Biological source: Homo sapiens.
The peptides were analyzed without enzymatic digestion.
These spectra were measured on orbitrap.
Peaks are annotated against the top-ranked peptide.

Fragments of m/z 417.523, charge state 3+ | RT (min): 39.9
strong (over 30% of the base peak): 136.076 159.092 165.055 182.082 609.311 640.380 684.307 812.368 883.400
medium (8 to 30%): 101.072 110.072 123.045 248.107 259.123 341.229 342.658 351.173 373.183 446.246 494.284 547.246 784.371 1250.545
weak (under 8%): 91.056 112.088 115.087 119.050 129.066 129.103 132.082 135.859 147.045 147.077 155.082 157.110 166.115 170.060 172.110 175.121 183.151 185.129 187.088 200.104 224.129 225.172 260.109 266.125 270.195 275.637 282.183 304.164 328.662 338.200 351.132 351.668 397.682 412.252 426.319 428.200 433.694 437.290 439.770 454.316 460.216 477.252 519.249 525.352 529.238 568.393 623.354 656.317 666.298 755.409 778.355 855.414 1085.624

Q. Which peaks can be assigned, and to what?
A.
ion	m/z
y1 +Y	182.082
b3 +RTD	373.183
b4 +S	460.216
b5 +S	547.246
b6 +H	684.307
b6^2	342.658
b7 +Q	812.368
b8 +A	883.400
b5-18	529.238
b6-18	666.298
b7-18^2	397.682
b8-17^2	433.694
a6	656.317
a7	784.371
internal QA-28	172.110
internal QA	200.104
internal HQ	266.125
immonium Q	101.072
immonium H	110.072
immonium R-17	112.088
immonium Y	136.076
immonium W	159.092

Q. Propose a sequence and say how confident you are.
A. RTDSSHQAWY (confidence 0.99)
Probable second peptide in the scan: RLALADDRRY, charge 3, m/z 416.90; its peaks: b2 270.195, b3 341.229, b4 454.316, y3 494.284, b5 525.352, y4 609.311, b6 640.380, b7 755.409